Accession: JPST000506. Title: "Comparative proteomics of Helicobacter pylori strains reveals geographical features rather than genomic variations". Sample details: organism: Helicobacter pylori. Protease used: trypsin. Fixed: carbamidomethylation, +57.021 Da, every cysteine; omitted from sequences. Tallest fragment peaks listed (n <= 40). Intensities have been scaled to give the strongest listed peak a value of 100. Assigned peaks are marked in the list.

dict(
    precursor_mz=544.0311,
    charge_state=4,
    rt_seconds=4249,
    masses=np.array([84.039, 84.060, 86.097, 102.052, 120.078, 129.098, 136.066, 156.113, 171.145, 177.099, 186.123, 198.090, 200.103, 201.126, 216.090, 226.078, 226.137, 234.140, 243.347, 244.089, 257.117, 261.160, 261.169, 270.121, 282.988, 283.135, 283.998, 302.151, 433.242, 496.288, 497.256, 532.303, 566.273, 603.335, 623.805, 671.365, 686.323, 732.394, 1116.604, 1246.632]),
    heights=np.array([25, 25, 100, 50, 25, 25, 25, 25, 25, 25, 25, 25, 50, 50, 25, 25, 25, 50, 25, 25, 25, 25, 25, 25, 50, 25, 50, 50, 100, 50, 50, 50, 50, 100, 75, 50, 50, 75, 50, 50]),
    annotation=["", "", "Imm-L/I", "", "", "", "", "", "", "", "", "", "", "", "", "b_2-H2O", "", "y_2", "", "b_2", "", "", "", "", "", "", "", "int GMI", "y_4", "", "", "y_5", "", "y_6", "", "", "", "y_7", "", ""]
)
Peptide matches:
* NEISAIQGMIANAQEAVAQSK, probability 90%
Formula: C90H153N27O33S | Monoisotopic mass: 2172.0845 Da | Mass error: +5.0 ppm | Explained intensity: 34% | Bonds covered: 6 of 20 | Precursor neutral mass: 2172.095 Da